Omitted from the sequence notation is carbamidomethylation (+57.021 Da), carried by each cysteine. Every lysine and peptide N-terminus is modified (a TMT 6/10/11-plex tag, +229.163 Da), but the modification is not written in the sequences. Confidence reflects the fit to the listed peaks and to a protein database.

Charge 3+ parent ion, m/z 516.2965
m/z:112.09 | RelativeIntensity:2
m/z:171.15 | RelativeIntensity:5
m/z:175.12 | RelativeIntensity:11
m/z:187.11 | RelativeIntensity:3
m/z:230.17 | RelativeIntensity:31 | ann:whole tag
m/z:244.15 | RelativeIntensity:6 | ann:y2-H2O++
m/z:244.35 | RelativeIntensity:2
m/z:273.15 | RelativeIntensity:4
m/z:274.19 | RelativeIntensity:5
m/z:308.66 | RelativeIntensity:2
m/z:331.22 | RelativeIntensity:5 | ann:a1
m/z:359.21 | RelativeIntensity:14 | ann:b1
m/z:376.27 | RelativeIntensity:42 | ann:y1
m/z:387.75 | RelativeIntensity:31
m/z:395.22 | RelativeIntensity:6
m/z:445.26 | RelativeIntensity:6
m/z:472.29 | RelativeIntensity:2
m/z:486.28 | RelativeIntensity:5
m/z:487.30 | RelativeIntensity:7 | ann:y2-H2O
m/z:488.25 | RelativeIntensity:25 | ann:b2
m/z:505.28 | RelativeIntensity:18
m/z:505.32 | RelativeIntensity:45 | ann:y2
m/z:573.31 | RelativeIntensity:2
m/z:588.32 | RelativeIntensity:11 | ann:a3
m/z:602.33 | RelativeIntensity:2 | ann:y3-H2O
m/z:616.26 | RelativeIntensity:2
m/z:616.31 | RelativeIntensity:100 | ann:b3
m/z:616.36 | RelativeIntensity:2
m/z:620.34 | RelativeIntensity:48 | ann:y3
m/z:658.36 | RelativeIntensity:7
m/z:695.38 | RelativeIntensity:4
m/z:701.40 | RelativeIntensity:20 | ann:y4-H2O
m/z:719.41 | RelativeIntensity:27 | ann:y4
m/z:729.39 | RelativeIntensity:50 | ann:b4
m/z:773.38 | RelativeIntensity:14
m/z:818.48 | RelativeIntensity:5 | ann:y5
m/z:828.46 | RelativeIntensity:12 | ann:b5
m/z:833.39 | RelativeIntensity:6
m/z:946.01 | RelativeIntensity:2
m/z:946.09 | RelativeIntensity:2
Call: EEQIVVDEK 99%
Formula: C62[13C]8H117N13[15N]2O23
Calculated monoisotopic mass: 1545.8656 Da
Precursor mass error: +1.3 ppm
Matched intensity: 76%
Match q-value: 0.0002

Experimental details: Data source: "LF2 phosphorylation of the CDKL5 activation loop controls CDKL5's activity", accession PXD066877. Organism of origin: Chlamydomonas reinhardtii. Sample conditions: method: TMT 6-plex, Q Exactive Plus. Proteins were proteolysed with trypsin. Fragmentation was carried out by HCD.